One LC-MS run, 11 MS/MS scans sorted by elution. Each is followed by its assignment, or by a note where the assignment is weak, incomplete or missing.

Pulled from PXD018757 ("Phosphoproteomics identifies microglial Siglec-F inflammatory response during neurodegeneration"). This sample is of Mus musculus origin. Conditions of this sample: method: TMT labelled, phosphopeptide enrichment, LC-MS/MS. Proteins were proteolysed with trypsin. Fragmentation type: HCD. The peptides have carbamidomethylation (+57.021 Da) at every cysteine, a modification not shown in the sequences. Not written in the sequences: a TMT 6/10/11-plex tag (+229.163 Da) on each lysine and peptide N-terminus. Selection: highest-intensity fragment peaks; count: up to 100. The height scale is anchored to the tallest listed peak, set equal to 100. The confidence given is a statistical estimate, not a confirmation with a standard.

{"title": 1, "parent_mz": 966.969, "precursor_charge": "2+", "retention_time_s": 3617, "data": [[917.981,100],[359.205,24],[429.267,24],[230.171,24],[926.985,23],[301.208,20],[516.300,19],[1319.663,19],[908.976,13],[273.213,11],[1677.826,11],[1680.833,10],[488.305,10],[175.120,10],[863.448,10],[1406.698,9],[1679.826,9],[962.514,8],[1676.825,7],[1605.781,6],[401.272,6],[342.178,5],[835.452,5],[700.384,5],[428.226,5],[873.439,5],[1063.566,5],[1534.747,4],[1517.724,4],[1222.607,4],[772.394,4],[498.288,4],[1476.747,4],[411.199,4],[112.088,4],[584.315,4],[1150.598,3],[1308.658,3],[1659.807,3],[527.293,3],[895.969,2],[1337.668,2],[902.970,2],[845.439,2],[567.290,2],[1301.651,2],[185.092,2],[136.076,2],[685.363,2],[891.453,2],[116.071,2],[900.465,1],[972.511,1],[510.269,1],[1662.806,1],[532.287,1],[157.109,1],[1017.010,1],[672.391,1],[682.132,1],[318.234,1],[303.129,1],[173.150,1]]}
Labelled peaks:
ion	m/z
y(1)+	175.12
y(3)+	359.21
b(1)+	301.21
b(2)+	429.27
b(3)+	516.30
b(5)+	700.38
b(6)+	863.45
b(7)+	962.51
b(8)+	1063.57
b(9)+	1150.60
b(11)+	1308.66
y(1)-H2O+	157.11
y(3)-NH3+	342.18
y(4)-H3PO4+	428.23
y(5)-H3PO4+	527.29
y(6)-H3PO4+	584.32
y(7)-H3PO4+	685.36
y(8)-H3PO4+	772.39
y(9)-H3PO4+	873.44
y(10)-H3PO4+	972.51
y(12)-H3PO4+	1222.61
y(13)-H3PO4+	1319.66
y(14)-H3PO4+	1406.70
y(15)-H3PO4+	1534.75
b(3)-H2O+	498.29
b(6)-H2O+	845.44
b(13)-H3PO4+	1476.75
a(1)+	273.21
a(2)+	401.27
a(3)+	488.31
a(5)+	672.39
a(6)+	835.45
p-H3PO4++	917.98
internal-SP	185.09
immonium R-NH3	112.09
immonium Y	136.08
tag ion	230.17
Peptide: AQSPSYVTSTGVS(ph)PSR
P(correct): 0.99
Mods: phosphorylation on S13; Chemical formula: C76[13C]4H131N21[15N]O31P; Share of listed intensity explained: 77%; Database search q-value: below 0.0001; Protein: Plakophilin-4 (Pkp4, Q68FH0)

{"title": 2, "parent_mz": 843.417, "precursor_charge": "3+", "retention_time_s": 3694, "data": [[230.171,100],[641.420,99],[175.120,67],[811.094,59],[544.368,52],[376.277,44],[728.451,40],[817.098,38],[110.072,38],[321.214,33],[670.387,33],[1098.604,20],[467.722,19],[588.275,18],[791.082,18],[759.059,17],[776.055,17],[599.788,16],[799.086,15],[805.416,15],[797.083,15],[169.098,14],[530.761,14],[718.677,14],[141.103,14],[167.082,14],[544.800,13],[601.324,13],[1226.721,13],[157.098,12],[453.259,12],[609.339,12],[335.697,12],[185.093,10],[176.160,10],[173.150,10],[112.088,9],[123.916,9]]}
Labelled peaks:
ion	m/z
y(1)+	376.28
y(3)+	544.37
y(4)+	641.42
y(4)++	321.21
y(5)+	728.45
y(9)+	1098.60
b(4)-H3PO4+	670.39
b(4)-H3PO4++	335.70
b(6)-H3PO4++	467.72
immonium R-NH3	112.09
tag ion	230.17
Peptide: RS(ph)SQPS(ph)PTTVPASDSPPAK
P(correct): 0.45
Next best: RSS(ph)QPS(ph)PTTVPASDSPPAK (0.45)
Localization is not certain.
Protein: MAP7 domain-containing protein 1 (Map7d1, A2AJI0)

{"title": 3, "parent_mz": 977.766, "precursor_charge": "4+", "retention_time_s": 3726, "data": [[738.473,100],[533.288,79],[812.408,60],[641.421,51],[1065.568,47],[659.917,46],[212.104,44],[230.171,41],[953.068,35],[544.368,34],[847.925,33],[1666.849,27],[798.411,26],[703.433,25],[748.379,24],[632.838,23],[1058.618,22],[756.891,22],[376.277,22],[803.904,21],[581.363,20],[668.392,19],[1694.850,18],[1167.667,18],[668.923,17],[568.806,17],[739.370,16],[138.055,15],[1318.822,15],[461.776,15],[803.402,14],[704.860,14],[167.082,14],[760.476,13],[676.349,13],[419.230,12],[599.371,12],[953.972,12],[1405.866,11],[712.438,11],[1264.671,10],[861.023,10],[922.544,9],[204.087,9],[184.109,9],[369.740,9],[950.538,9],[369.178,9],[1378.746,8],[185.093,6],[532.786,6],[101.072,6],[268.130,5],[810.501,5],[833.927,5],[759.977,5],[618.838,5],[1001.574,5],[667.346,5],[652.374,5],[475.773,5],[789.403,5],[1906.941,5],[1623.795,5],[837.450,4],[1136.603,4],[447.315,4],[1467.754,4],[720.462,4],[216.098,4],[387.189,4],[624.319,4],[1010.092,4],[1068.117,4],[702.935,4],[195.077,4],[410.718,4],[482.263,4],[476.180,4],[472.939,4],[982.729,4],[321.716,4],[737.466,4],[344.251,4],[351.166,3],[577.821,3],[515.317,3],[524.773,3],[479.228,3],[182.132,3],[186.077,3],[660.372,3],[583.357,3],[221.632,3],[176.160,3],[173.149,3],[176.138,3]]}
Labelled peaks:
ion	m/z
y(1)+	376.28
y(2)+	447.32
y(3)+	544.37
y(4)+	641.42
y(5)+	738.47
y(5)++	369.74
y(8)++	660.37
y(9)+++	472.94
b(2)+	515.32
b(3)+	652.37
b(5)+	837.45
b(5)++	419.23
b(6)+	950.54
b(6)++	475.77
b(7)+	1065.57
b(7)++	533.29
b(8)+	1136.60
b(8)++	568.81
b(9)+	1264.67
b(9)++	632.84
b(10)++	676.35
b(11)++	704.86
b(12)++	748.38
b(13)+	1623.80
b(13)++	812.41
b(14)+	1694.85
b(14)++	847.93
y(9)-H3PO4+	1318.82
y(9)-H3PO4++	659.92
y(10)-H3PO4+	1405.87
y(10)-H3PO4++	703.43
y(11)-H3PO4++	759.98
y(12)-H3PO4++	810.50
y(13)-H3PO4++	861.02
y(15)-H3PO4++	953.07
y(16)-H3PO4++	1010.09
y(17)-H3PO4++	1058.62
b(5)-NH3++	410.72
b(7)-NH3++	524.77
b(9)-NH3++	624.32
b(10)-H2O++	667.35
b(12)-H2O++	739.37
b(13)-H2O++	803.40
b(13)-NH3++	803.90
a(6)+	922.54
a(14)+	1666.85
internal-PS-H2O	167.08
internal-PN-CO	184.11
internal-PS	185.09
internal-PN	212.10
internal-QS	216.10
internal-PSTT	387.19
internal-SPGK	599.37
immonium Q	101.07
tag ion	230.17
Peptide: REHANIDAQSGSQAPNPSTTISPGKS(ph)PPPAK
P(correct): 0.95
Mods: phosphorylation on S26; Chemical formula: C156[13C]12H275N45[15N]3O56P; Share of listed intensity explained: 76%; Protein: NAD-dependent protein deacetylase sirtuin-2 (Sirt2, Q8VDQ8)

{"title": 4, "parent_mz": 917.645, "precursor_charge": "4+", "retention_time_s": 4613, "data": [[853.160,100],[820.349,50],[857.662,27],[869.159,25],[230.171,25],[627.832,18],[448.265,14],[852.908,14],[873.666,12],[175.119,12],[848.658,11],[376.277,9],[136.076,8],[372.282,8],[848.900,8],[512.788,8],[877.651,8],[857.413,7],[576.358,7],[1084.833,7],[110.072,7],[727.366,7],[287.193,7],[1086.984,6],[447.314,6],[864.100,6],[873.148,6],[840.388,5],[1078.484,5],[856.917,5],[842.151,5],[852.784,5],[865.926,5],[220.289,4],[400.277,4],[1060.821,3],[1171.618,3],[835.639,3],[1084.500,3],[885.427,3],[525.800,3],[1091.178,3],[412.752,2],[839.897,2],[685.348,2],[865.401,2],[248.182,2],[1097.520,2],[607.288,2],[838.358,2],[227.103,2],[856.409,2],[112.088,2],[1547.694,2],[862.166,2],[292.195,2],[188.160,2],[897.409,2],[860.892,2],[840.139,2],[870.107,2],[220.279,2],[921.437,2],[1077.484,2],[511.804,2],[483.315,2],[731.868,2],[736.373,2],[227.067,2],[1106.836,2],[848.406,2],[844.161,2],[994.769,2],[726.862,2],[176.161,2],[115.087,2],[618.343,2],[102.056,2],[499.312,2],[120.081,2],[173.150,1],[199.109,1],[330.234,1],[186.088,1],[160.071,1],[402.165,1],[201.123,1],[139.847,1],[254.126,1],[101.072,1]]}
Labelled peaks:
ion	m/z
y(1)+	376.28
y(2)+	447.31
y(3)+	576.36
y(5)++	448.27
y(6)++	512.79
y(8)++	627.83
y(9)++	685.35
b(1)+	287.19
b(2)+	400.28
b(10)+	1171.62
b(12)++	731.87
y(10)-H3PO4++	726.86
y(12)-H3PO4++	848.90
b(3)-CH4SO+	483.32
a(2)+	372.28
immonium Q	101.07
immonium E	102.06
immonium R-NH3	112.09
immonium Y	136.08
tag ion	230.17
Peptide: GLM(ox)AGGRPEGQYS(ph)EDEDT(ph)DTEEYREAK
P(correct): 0.65
Next best: GLM(ox)AGGRPEGQY(ph)SEDEDT(ph)DTEEYREAK (0.30)
Localization is not certain.
Protein: Chaperone Ric-8A (Ric8a, Q3TIR3)

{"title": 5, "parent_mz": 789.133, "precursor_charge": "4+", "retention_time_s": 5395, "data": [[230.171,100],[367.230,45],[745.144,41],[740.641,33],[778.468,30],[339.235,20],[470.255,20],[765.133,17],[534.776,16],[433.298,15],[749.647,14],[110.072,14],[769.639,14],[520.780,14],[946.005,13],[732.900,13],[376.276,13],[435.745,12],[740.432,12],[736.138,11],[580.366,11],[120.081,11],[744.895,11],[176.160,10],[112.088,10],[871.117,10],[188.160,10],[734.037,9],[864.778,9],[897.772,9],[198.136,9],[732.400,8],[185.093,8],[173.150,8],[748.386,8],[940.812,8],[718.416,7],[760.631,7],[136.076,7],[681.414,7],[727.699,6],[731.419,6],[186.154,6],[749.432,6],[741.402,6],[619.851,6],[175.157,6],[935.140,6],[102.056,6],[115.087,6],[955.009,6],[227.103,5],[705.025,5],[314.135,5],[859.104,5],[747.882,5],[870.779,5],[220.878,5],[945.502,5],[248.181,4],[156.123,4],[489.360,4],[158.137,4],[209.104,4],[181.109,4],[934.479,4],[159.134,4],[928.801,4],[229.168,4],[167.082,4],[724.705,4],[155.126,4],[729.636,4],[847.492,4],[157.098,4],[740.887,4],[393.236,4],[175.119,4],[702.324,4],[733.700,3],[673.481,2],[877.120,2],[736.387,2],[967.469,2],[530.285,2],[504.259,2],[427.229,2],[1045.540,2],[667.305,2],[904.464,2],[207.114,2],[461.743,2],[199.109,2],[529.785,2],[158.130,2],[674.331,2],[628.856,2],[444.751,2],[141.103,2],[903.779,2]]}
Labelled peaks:
ion	m/z
y(1)+	376.28
y(2)+	433.30
y(3)+	580.37
y(4)+	681.41
y(5)+	778.47
b(1)+	367.23
b(5)++	435.75
y(6)-H3PO4+	847.49
y(11)-H3PO4++	732.40
y(15)-H3PO4++	945.50
b(5)-NH3++	427.23
b(6)-H3PO4++	470.26
b(7)-H3PO4++	534.78
b(11)-H3PO4++	747.88
a(1)+	339.24
internal-EPS	314.14
internal-PSYR	504.26
immonium E	102.06
immonium H	110.07
immonium R-NH3	112.09
immonium F	120.08
immonium Y	136.08
tag ion	230.17
y(11)-H3PO4++ isotope	732.90
b(11)-H3PO4++ isotope	748.39
Peptide: HPSYRS(ph)EPSLEPESFRS(ph)PTFGK
P(correct): 0.75
Next best: HPSYRS(ph)EPSLEPES(ph)FRSPTFGK (0.15)
Localization is not certain.
Protein: Palmitoyltransferase ZDHHC5 (Zdhhc5, Q8VDZ4)

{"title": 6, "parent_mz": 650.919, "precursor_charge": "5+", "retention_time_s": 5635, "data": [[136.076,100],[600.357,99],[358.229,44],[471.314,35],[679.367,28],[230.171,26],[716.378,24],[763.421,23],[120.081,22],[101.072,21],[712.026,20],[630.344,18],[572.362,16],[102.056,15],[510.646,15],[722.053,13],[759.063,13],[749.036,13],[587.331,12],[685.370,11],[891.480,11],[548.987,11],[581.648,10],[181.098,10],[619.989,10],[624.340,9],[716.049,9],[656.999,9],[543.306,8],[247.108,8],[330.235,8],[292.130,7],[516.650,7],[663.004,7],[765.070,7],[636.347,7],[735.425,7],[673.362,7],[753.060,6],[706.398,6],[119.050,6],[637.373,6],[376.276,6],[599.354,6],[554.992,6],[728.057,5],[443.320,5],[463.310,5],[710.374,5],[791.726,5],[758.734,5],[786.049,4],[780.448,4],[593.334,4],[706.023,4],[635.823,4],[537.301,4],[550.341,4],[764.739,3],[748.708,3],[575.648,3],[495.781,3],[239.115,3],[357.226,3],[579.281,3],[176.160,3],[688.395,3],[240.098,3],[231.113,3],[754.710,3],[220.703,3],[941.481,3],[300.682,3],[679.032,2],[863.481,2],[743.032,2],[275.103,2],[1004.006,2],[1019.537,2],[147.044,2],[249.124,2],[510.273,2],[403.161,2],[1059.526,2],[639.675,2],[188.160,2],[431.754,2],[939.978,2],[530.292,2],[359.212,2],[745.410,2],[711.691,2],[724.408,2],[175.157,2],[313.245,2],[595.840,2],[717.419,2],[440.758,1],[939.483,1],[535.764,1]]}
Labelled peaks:
ion	m/z
y(1)+	376.28
y(2)+	463.31
y(3)+	550.34
y(4)+	637.37
b(1)+	358.23
b(2)+	471.31
b(3)+	600.36
b(4)+	763.42
b(5)+	891.48
b(6)+	1019.54
y(5)-H3PO4+	706.40
y(6)-H3PO4++	431.75
y(7)-H3PO4++	495.78
y(7)-H2O++	535.76
y(8)-H3PO4++	579.28
y(9)-H3PO4++	635.82
b(4)-H2O+	745.41
a(1)+	330.24
a(2)+	443.32
a(3)+	572.36
a(4)+	735.43
a(5)+	863.48
internal-YQ	292.13
immonium Q	101.07
immonium E	102.06
immonium F	120.08
immonium Y	136.08
tag ion	230.17
Peptide: QLEYQQFEDDKLS(ph)QRS(ph)SSSK
P(correct): 0.90
Next best: QLEYQQFEDDKLS(ph)QRSS(ph)SSK (0.10)
Localization is not certain.
Mods: phosphorylation on S13 and phosphorylation on S16; Chemical formula: C125[13C]12H221N32[15N]3O51P2; Share of listed intensity explained: 53%; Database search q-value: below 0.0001

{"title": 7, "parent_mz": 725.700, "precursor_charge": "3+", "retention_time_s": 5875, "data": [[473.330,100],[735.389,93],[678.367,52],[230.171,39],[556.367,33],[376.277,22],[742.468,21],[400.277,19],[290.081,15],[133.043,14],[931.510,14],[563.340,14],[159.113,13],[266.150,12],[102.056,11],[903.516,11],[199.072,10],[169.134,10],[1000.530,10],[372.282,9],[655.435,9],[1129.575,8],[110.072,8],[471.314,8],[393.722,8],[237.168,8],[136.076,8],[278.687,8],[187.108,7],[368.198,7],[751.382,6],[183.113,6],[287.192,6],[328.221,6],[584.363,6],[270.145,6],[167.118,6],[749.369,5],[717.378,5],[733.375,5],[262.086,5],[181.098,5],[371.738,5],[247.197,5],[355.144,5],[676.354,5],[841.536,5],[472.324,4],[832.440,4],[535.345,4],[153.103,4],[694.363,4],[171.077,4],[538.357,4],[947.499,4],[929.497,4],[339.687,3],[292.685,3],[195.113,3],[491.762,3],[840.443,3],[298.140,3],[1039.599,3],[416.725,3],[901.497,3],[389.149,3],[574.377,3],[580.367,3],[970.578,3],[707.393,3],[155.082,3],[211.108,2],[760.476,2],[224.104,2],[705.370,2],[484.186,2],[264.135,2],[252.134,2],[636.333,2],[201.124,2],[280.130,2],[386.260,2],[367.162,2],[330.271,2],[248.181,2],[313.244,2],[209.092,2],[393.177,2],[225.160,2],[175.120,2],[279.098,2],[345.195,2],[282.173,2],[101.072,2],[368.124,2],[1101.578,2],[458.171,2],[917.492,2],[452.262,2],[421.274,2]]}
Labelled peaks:
ion	m/z
y(1)+	376.28
y(2)+	473.33
y(2)++	237.17
b(1)+	345.20
y(3)-H3PO4+	556.37
y(3)-H2O+	636.33
y(3)-H3PO4++	278.69
immonium Q	101.07
immonium E	102.06
immonium Y	136.08
tag ion	230.17
Peptide: DSRTDVYTEQPT(ph)PK
P(correct): 0.80
Next best: DSRTDVY(ph)TEQPTPK (0.05)
Localization is not certain.
Protein: Rho GTPase-activating protein 31 (Arhgap31, A6X8Z5)

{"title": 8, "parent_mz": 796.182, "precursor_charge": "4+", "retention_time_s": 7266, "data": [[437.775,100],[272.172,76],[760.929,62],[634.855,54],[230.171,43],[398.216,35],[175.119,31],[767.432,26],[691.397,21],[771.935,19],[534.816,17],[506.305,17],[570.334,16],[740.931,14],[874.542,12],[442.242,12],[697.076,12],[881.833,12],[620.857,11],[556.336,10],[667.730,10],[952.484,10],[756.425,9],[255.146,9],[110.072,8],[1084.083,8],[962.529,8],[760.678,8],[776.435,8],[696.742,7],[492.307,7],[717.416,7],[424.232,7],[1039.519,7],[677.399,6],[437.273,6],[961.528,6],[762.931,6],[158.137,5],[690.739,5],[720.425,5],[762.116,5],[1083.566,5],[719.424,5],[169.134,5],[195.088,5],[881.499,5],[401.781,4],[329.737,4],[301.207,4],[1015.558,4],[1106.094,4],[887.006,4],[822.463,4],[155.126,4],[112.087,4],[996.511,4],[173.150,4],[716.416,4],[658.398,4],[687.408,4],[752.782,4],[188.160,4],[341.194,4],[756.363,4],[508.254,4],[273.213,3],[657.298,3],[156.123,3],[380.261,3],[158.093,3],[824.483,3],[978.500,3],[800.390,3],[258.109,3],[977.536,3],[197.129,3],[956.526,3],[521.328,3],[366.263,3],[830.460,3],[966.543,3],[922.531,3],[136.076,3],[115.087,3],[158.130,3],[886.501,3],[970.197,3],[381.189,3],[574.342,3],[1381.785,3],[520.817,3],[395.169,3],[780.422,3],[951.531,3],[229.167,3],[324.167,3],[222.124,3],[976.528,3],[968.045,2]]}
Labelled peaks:
ion	m/z
y(1)+	175.12
y(2)+	272.17
b(1)+	301.21
b(2)++	329.74
b(3)++	380.26
b(4)+	874.54
b(4)++	437.78
b(5)++	506.31
b(6)++	534.82
b(7)++	570.33
b(8)++	634.86
b(9)+	1381.79
b(9)++	691.40
b(10)++	740.93
b(11)++	822.46
b(12)+++	667.73
b(13)+++	696.74
b(15)+++	762.12
b(19)+++	881.50
y(1)-NH3+	158.09
y(2)-NH3+	255.15
y(3)-H3PO4+	341.19
y(4)-H3PO4+	442.24
y(8)-H3PO4+	800.39
y(10)-H3PO4+	996.51
a(1)+	273.21
internal-PV-CO	169.13
internal-HG	195.09
internal-PV	197.13
internal-GAE	258.11
internal-HGAE	395.17
internal-YK	521.33
internal-KTD	574.34
immonium H	110.07
immonium R-NH3	112.09
immonium Y	136.08
tag ion	230.17
b(13)+++ isotope	697.08
b(19)+++ isotope	881.83
Peptide: AKTDHGAEIVYKSPVVSGDTS(ph)PR
P(correct): 0.95
Mods: phosphorylation on S21; Chemical formula: C128[13C]12H229N33[15N]3O45P; Share of listed intensity explained: 57%; Protein: Microtubule-associated protein tau (Mapt, P10637)

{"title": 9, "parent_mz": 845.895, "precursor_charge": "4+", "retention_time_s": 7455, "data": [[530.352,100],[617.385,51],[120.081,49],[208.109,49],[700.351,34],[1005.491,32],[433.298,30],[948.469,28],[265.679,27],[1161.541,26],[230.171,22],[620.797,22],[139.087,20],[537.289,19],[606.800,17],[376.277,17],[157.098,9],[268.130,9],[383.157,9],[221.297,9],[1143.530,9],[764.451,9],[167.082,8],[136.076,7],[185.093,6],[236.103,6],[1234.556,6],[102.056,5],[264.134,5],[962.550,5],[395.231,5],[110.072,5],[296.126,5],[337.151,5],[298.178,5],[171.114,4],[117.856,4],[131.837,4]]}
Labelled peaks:
ion	m/z
y(1)+	376.28
y(2)+	433.30
y(3)+	530.35
y(3)++	265.68
y(4)+	617.39
y(5)+	764.45
y(7)+	962.55
b(3)+	537.29
b(4)+	700.35
b(6)+	948.47
b(7)+	1005.49
b(9)-H3PO4+	1161.54
internal-PS-CO	157.10
internal-PS-H2O	167.08
internal-PS	185.09
immonium E	102.06
immonium F	120.08
immonium Y	136.08
tag ion	230.17
Peptide: GYSYFTGSS(ph)PPLS(ph)PSTPSESPTFSPGK
P(correct): 0.15
Next best: GYSYFTGSS(ph)PPLSPSTPSES(ph)PTFSPGK (0.15); GYSYFTGSS(ph)PPLSPST(ph)PSESPTFSPGK (0.10); GYSYFTGS(ph)SPPLS(ph)PSTPSESPTFSPGK (0.05)
Localization is not certain.

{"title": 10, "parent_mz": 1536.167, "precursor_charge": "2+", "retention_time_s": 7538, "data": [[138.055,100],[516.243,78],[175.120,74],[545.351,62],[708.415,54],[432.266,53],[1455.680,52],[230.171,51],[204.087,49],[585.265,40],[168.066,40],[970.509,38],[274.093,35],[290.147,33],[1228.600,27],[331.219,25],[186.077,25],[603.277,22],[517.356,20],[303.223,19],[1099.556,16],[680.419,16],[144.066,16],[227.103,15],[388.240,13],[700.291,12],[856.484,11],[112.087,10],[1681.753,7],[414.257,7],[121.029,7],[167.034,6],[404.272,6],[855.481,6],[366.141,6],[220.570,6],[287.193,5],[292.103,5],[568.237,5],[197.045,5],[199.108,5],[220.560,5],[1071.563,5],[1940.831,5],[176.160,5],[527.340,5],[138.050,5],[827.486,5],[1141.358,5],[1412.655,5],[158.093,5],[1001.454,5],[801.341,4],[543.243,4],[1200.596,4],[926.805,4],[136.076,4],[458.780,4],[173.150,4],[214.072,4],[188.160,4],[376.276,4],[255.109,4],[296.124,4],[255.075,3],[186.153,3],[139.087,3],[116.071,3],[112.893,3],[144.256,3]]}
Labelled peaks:
ion	m/z
y(1)+	175.12
y(2)+	290.15
y(4)+	516.24
b(1)+	331.22
b(2)+	432.27
b(3)+	545.35
b(4)+	708.42
b(5)+	855.48
b(6)+	970.51
b(7)+	1099.56
b(8)+	1228.60
y(1)-NH3+	158.09
y(5)-H3PO4+	585.27
y(6)-H3PO4+	700.29
y(7)-H3PO4+	801.34
y(9)-H3PO4+	1001.45
b(2)-H2O+	414.26
b(3)-H2O+	527.34
a(1)+	303.22
a(2)+	404.27
a(3)+	517.36
a(4)+	680.42
a(5)+	827.49
a(7)+	1071.56
a(8)+	1200.60
internal-EP-CO	199.11
internal-EP	227.10
immonium R-NH3	112.09
immonium Y	136.08
tag ion	230.17
Peptide: TTLYFDEEPELEM(ox)ESLTDS(ph)PEDR
P(correct): 0.95
Mods: oxidation on M13 and phosphorylation on S19; Chemical formula: C125[13C]4H197N27[15N]O54PS; Share of listed intensity explained: 59%; Protein: Protein piccolo (Pclo, Q9QYX7)

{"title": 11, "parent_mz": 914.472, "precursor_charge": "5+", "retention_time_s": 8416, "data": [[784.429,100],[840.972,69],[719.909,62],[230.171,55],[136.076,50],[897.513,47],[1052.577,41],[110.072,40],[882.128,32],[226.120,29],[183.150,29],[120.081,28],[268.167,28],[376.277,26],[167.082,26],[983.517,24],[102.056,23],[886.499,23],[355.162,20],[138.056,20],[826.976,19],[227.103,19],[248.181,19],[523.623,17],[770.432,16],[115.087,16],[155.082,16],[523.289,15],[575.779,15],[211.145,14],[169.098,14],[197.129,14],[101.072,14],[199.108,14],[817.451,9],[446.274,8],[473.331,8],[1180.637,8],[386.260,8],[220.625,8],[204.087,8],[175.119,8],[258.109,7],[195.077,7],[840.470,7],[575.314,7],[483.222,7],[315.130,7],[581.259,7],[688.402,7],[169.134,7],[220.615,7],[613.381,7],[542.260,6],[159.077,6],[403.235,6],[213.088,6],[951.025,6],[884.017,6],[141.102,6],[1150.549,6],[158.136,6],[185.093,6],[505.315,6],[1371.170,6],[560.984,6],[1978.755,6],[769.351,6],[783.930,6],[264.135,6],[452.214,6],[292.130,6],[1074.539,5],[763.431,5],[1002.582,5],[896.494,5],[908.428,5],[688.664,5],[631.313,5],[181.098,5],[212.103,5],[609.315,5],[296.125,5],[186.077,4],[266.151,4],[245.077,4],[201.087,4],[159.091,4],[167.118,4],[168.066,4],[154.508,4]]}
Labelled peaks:
ion	m/z
y(1)+	175.12
y(4)+	446.27
y(5)+	575.31
y(6)+	688.40
y(8)+	886.50
y(10)+	1150.55
y(10)++	575.78
b(2)+	386.26
b(5)++	505.32
b(10)++	719.91
b(11)++	784.43
b(11)+++	523.29
b(12)++	840.97
b(12)+++	560.98
b(13)++	897.51
b(15)++	1002.58
y(10)-H3PO4+	1052.58
y(12)-H3PO4+	1180.64
internal-GAP	226.12
internal-EGA	258.11
internal-PLG	268.17
internal-GYA	292.13
internal-QEG	315.13
internal-EPQ	355.16
internal-PEPQ	452.21
internal-PQEGA	483.22
internal-PEPQE	581.26
internal-PLGYAE	631.31
immonium Q	101.07
immonium E	102.06
immonium H	110.07
immonium Y	136.08
tag ion	230.17
b(11)+++ isotope	523.62
Peptide: GVHKEGSLGDELLPLGYAEPEPQEGASAGAPS(ph)PTLELASR
P(correct): 0.90
Mods: phosphorylation on S32; Chemical formula: C191[13C]8H318N49[15N]2O69P; Share of listed intensity explained: 57%; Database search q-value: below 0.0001; Protein: BTB/POZ domain-containing protein KCTD12 (Kctd12, Q6WVG3)